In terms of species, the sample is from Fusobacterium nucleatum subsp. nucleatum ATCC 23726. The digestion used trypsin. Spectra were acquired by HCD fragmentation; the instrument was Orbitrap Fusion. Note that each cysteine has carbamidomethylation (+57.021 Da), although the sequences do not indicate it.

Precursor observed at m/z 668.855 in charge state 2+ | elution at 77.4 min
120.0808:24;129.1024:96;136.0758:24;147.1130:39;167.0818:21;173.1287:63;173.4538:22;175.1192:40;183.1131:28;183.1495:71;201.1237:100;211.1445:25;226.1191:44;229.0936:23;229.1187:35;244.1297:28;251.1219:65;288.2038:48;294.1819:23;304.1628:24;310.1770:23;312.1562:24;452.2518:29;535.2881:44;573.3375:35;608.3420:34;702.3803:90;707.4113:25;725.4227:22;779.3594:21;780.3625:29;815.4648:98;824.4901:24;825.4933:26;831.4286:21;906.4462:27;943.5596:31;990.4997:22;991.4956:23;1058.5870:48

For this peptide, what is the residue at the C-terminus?
The residue is arginine (R).

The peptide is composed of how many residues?
The peptide has 11 residues.

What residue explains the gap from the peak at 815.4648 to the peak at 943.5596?
The spacing comes out at 128.0948. That corresponds to lysine (K), residue mass 128.0950.

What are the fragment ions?
y1 +R 175.1192
y5 573.3375
y6 +E 702.3803
y7 +L 815.4648
y8 +K 943.5596
y9 +D 1058.5870
a2 251.1219
immonium F 120.0808

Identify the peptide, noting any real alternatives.
MFDKLEEVVAR
Confidence: 90%
Not ruled out: none in contention

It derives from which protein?
Peptide chain release factor 1 (prfA, Q8R5W0), residues 9 to 19.

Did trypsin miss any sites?
The enzyme failed to cut after K4, giving a count of 1.